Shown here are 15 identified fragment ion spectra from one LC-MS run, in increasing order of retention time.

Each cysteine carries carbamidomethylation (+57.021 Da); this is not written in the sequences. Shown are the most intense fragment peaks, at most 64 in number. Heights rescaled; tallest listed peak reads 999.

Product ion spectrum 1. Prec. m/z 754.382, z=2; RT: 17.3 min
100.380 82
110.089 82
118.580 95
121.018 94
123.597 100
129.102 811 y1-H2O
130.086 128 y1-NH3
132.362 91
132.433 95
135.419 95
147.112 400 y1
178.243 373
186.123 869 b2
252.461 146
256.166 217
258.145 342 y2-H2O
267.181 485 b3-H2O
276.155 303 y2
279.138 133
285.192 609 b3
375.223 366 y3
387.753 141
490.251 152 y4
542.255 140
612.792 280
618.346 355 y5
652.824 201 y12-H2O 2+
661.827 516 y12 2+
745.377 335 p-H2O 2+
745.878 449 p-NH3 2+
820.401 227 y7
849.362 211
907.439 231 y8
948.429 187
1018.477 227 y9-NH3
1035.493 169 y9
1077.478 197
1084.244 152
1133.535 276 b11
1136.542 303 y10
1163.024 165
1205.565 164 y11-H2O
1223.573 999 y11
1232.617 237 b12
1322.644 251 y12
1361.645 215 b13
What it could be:
1) GKVSTQSSDKDVEK - 99%
Elemental formula: C61H106N18O26
Bond coverage: 11 of 13
Neutral mass: 1506.749 Da

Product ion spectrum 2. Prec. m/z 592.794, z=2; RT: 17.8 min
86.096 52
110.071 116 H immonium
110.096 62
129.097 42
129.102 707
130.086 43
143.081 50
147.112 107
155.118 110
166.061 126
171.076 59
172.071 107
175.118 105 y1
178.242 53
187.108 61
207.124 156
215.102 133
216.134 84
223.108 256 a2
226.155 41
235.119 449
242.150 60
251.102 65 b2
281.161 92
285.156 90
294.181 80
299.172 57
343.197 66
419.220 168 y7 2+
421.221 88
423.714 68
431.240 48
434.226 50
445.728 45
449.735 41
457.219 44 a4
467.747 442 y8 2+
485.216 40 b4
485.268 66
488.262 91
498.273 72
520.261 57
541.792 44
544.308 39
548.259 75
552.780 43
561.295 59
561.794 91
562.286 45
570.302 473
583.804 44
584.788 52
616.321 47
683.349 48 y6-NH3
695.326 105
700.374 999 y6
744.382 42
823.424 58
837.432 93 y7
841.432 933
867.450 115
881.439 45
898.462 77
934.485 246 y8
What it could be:
1) SYPHPNEGKR - 90%
Elemental formula: C51H77N17O16
Bond coverage: 4 of 9
Neutral mass: 1183.573 Da

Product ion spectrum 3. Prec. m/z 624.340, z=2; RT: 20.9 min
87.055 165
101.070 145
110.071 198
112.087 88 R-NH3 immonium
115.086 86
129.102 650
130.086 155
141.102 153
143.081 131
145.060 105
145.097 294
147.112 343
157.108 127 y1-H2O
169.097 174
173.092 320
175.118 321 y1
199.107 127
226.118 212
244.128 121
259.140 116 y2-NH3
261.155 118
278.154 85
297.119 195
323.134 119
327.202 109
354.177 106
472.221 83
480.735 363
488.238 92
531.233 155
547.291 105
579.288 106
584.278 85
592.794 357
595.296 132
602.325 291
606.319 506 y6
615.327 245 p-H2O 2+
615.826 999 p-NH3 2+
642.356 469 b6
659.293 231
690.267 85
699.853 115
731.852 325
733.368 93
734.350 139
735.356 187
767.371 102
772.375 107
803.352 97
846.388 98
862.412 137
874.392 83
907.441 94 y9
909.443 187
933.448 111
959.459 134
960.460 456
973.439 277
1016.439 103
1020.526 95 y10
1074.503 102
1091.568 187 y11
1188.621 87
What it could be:
1) RAIVSDTAGTTR - 90%
Elemental formula: C50H90N18O19
Bond coverage: 5 of 11
Neutral mass: 1246.665 Da

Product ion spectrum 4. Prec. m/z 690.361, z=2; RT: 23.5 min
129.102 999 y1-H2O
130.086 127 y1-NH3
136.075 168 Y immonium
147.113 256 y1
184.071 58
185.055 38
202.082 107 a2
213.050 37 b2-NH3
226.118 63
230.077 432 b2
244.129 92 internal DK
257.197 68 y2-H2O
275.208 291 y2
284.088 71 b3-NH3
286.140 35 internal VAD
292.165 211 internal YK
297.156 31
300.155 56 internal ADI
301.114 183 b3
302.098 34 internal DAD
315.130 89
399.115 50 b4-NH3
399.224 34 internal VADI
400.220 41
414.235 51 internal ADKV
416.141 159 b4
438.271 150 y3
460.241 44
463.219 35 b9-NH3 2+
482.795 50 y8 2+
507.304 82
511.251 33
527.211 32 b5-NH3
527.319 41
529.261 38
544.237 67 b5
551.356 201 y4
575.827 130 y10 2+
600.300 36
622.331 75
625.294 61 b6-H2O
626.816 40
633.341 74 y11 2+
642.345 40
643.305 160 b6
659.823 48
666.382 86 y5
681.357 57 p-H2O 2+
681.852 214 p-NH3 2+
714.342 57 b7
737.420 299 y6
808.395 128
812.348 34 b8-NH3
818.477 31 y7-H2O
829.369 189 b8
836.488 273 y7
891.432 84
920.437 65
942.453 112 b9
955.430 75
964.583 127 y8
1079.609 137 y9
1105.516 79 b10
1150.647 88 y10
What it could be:
1) NDADKVADIYKK - 99%
Elemental formula: C60H98N16O21
Bond coverage: 11 of 11
Neutral mass: 1378.707 Da

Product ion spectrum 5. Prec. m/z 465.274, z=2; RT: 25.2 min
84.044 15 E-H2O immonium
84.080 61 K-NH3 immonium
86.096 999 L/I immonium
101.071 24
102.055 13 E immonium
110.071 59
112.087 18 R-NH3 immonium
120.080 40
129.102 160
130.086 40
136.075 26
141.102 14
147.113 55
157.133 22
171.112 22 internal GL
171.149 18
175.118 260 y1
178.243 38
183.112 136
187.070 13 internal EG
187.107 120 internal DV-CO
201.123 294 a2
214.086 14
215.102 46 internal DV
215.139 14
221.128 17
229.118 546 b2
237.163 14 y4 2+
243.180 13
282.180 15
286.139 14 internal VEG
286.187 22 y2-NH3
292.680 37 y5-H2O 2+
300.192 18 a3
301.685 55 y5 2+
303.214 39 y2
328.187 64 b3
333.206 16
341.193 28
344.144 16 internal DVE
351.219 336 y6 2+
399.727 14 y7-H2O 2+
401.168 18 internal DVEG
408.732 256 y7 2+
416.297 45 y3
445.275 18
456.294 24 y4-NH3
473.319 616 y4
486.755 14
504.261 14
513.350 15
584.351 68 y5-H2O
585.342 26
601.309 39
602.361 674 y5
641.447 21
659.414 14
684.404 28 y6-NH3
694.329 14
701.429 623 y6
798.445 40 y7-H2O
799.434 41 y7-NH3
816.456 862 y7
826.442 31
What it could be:
1) IDVEGLKR - 99%
Elemental formula: C40H72N12O13
Bond coverage: 7 of 7
Neutral mass: 928.533 Da

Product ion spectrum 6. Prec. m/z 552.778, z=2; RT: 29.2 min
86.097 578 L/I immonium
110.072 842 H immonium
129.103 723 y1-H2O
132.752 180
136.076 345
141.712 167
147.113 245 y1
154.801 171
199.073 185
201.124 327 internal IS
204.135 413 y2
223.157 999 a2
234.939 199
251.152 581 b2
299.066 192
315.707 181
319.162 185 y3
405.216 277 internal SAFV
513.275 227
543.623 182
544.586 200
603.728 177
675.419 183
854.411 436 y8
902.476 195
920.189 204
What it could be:
1) HISAFVMDGK - 90%
Elemental formula: C49H77N13O14S
Bond coverage: 4 of 9
Neutral mass: 1103.541 Da

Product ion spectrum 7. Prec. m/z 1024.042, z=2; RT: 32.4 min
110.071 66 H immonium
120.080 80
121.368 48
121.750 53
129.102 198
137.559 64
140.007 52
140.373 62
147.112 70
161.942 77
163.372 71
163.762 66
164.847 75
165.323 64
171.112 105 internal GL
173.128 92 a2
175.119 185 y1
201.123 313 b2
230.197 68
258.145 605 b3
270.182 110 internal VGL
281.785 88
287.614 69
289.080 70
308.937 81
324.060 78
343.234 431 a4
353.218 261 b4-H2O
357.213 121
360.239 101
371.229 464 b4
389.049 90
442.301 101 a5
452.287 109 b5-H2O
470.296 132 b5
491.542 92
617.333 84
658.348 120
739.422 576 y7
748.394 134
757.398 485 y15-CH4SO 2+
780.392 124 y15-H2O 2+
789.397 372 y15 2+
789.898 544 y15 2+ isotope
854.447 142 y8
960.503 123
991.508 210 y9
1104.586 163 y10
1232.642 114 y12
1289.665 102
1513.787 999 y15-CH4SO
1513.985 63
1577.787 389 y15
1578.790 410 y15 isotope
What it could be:
1) TVGLVPTM[+15.9949]GALHDGHASLVR - 99%
Elemental formula: C88H147N27O27S
Bond coverage: 10 of 19
Neutral mass: 2046.069 Da

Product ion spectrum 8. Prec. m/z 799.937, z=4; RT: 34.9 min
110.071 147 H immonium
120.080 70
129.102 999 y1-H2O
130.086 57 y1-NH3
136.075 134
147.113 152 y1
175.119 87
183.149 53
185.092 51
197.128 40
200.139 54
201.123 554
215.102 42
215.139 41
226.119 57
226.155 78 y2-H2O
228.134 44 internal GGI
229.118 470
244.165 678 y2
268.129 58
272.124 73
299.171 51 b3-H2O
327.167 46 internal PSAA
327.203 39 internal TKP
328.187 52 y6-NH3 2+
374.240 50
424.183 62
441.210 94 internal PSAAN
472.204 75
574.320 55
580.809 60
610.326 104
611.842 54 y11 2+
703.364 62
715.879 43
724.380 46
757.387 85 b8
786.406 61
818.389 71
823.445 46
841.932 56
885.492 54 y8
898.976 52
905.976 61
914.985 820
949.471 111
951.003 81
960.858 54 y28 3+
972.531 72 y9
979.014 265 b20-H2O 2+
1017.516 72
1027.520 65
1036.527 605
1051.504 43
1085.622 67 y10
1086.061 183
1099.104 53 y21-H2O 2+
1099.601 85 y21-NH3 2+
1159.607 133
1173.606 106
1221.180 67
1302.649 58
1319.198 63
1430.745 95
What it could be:
1) STKPSAANPQGGIVKQEAPIHISNVSLIDPK - 90%
Elemental formula: C140H234N40O45
Bond coverage: 8 of 30
Neutral mass: 3195.719 Da
Likely interfering peptide: DLVDGAPSTIKEGVAKDEAENLK [z=3] - b2 = 229.12 | y3 = 374.24 | y5 = 574.32 | y6 = 703.36 | y7 = 818.39 | y9 = 1017.52 | y11 = 1173.61 | y12 = 1302.65 | y13 = 1430.75

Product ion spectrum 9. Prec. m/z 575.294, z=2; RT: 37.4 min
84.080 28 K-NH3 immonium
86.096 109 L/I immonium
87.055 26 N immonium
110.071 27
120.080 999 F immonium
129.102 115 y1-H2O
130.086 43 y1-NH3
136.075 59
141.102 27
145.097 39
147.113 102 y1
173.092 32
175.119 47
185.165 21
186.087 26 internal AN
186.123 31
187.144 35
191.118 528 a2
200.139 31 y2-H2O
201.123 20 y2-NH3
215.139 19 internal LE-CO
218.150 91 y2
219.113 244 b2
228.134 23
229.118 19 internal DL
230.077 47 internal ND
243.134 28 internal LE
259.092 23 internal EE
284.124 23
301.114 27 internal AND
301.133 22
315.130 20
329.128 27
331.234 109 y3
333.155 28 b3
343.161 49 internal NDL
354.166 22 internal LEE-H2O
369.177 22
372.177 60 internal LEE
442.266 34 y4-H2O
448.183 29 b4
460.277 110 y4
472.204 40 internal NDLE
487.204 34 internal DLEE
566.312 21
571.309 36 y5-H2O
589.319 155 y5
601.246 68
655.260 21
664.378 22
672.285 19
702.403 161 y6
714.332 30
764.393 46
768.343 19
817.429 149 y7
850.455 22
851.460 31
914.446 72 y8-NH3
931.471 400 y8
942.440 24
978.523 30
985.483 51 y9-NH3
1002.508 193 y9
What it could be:
1) FANDLEELAK - 99%
Elemental formula: C51H80N12O18
Bond coverage: 9 of 9
Neutral mass: 1148.573 Da

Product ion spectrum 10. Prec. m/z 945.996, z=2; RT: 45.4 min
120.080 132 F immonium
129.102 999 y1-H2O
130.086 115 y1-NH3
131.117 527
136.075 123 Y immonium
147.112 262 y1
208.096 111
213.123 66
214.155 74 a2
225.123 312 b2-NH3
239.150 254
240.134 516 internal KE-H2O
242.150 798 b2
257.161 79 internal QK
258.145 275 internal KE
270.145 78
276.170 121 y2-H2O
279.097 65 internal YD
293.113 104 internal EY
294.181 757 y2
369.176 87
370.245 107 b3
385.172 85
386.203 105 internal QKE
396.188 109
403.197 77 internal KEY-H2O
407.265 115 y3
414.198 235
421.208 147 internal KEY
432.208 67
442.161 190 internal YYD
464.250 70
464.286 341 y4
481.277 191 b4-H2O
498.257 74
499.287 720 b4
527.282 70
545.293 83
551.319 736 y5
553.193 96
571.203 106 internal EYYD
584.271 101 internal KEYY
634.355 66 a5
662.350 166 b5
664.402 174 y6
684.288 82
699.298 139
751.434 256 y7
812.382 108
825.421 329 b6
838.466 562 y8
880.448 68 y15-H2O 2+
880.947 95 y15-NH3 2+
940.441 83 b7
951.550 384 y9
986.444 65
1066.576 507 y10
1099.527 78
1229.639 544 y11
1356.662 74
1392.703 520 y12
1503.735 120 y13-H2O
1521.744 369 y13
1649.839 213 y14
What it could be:
1) LQKEYYDISSISGIFK - 99%
Elemental formula: C88H135N19O27
Bond coverage: 14 of 15
Neutral mass: 1889.977 Da

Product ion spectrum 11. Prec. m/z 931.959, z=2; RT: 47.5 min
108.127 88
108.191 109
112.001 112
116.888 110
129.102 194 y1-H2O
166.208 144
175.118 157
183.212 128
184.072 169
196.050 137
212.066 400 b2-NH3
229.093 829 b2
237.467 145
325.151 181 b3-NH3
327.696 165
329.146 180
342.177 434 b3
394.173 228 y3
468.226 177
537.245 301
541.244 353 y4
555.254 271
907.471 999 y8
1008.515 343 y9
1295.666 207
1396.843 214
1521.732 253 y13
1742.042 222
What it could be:
1) NNLPETWTPGIVFCSK - 90%
Elemental formula: C84H127N21O25S
Bond coverage: 6 of 15
Neutral mass: 1861.903 Da

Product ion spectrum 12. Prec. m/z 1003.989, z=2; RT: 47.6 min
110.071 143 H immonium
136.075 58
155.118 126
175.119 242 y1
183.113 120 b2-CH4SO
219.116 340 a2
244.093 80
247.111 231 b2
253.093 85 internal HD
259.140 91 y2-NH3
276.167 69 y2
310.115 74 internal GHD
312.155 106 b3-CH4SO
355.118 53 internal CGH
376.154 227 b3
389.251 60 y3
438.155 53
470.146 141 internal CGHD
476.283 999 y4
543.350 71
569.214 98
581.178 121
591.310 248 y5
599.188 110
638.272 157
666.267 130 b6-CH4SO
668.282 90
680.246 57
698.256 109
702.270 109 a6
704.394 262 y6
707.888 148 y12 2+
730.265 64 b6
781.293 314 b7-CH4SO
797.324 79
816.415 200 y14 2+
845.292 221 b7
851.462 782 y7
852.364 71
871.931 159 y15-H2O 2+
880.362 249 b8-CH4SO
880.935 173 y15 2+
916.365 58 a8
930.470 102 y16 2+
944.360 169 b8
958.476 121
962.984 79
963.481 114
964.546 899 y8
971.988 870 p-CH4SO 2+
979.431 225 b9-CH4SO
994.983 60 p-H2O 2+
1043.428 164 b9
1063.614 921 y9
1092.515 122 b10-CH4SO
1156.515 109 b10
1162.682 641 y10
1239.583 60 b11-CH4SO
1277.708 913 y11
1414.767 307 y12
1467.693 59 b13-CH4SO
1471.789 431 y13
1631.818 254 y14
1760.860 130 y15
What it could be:
1) M[+15.9949]VECGHDVVIFLDSITR - 99%
Elemental formula: C86H139N23O28S2
Bond coverage: 16 of 16
Neutral mass: 2005.963 Da

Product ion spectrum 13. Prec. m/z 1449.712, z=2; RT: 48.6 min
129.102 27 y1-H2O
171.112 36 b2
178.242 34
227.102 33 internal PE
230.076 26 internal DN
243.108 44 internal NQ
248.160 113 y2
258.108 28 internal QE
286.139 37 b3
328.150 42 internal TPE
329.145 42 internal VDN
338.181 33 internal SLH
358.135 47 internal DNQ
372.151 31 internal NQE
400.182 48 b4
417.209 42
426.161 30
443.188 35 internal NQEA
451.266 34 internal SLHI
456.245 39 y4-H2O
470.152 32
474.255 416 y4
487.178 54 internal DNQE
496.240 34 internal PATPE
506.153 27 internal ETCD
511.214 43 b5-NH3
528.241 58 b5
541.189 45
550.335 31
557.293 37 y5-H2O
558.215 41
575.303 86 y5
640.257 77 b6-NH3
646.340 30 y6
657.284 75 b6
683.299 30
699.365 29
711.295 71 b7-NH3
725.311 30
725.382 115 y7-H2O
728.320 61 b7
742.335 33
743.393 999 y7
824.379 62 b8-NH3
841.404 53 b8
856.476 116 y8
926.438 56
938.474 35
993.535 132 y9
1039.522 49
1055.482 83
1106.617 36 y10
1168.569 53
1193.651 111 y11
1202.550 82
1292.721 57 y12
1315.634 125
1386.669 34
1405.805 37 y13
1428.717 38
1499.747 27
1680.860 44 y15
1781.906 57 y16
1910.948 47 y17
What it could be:
1) AVDNQEALFETCDIVSLHIPATPETK - 99%
Elemental formula: C126H200N32O44S
Bond coverage: 21 of 25
Neutral mass: 2897.409 Da

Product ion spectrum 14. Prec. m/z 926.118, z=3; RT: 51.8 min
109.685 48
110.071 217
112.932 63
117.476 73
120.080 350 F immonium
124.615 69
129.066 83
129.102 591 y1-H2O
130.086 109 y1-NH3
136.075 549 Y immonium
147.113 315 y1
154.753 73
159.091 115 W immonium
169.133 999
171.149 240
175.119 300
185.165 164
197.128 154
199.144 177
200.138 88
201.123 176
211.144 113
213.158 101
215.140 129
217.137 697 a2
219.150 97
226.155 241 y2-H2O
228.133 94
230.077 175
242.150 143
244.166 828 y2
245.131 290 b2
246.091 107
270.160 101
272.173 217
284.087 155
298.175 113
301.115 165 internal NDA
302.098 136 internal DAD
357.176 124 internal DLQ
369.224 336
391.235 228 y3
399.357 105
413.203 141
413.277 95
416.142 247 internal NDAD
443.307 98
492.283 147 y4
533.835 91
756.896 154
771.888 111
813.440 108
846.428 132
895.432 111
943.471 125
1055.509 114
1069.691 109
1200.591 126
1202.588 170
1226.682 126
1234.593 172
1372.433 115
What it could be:
1) LMNDADLQWLGM[+15.9949]M[+15.9949]SKLEYLTFPK - 90%
Elemental formula: C125H194N28O37S3
Bond coverage: 5 of 22
Neutral mass: 2775.332 Da

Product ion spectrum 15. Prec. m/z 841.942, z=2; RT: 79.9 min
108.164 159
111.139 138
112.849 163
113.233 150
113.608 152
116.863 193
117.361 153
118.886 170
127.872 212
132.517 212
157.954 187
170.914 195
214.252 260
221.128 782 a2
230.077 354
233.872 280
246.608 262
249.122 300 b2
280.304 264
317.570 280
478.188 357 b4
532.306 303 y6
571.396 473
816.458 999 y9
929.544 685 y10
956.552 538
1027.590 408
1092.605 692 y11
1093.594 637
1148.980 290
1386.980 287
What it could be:
1) TFDNIYIGINGGVATK - 90%
Elemental formula: C76H119N19O24
Bond coverage: 6 of 15
Neutral mass: 1681.869 Da

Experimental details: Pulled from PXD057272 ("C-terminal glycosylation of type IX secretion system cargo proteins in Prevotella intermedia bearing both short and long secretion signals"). Species: Prevotella intermedia ATCC 25611 = DSM 20706. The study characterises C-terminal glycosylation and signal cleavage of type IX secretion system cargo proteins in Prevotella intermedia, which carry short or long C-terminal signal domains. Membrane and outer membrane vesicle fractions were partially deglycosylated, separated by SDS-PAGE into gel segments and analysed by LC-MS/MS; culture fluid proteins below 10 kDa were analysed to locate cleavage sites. Digestion: trypsin. Measurements were performed with Orbitrap Fusion Lumos as the instrument.